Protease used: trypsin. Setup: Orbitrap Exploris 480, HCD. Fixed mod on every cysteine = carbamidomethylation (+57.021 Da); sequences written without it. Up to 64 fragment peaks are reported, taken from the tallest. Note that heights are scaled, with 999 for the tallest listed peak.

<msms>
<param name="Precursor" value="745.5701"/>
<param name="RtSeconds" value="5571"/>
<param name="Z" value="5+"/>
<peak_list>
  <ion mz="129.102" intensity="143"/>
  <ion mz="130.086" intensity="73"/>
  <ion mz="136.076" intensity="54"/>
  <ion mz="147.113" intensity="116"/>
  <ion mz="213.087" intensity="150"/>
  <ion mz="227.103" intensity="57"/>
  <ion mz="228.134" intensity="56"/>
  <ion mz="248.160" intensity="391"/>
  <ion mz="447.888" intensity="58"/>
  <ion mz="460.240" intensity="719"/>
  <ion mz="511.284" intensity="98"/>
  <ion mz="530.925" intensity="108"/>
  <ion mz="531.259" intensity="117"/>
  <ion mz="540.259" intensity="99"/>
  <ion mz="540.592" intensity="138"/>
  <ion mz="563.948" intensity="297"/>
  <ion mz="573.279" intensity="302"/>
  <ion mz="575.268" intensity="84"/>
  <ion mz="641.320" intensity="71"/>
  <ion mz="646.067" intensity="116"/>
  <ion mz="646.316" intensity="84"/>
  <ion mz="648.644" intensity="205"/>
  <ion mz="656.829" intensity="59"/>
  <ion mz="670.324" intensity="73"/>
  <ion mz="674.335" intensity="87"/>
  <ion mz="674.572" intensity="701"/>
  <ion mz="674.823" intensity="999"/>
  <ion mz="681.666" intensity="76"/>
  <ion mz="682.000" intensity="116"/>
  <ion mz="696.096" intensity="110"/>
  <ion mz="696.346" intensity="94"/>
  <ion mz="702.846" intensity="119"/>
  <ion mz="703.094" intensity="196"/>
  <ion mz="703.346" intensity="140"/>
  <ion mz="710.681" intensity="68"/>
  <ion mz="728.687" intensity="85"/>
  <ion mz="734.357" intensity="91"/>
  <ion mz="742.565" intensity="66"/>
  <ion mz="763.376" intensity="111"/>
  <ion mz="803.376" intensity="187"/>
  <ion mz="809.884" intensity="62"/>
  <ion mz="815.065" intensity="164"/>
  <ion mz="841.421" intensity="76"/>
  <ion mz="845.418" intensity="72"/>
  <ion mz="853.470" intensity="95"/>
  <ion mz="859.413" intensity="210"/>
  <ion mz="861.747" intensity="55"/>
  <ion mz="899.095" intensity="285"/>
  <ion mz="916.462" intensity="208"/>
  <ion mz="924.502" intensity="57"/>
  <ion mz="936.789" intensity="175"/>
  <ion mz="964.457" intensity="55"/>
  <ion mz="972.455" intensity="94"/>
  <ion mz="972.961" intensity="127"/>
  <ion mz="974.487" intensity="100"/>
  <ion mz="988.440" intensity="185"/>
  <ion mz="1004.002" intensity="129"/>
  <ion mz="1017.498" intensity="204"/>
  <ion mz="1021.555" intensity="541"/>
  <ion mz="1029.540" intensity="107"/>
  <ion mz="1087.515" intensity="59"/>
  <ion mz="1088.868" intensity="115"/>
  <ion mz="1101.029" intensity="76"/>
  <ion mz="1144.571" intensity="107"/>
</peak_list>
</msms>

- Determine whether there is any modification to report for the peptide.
  No, there is none to report.

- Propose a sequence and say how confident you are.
  LQEEERERRDNYVPEVSALEHDIIEVDPDTK
Probability: 99%

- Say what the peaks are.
  147.113 y1+
248.160 y2+
460.240 y4+
575.268 y5+
674.335 y6+
803.376 y7+
916.462 y8+
1029.540 y9+
1144.571 y10+
641.320 y11++
841.421 y15++
1004.002 y18++
447.888 b10+++
809.884 b12++
540.259 b12+++
859.413 b13++
573.279 b13+++
972.455 b15++
648.644 b15+++
681.666 b16+++
710.681 b17+++
1101.029 b18++
734.357 b18+++
815.065 b20+++
899.095 b22+++
936.789 b23+++
974.487 b24+++
1017.498 b25+++
1088.868 b27+++
129.102 y1-H2O+
130.086 y1-NH3+
213.087 internal DP
227.103 internal PE
136.076 Y immonium
540.592 b12+++ isotope
682.000 b16+++ isotope
972.961 b15++ isotope

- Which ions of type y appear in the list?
  y1, y2, y4, y5, y6, y7, y8, y9, y10, y11, y15 and y18.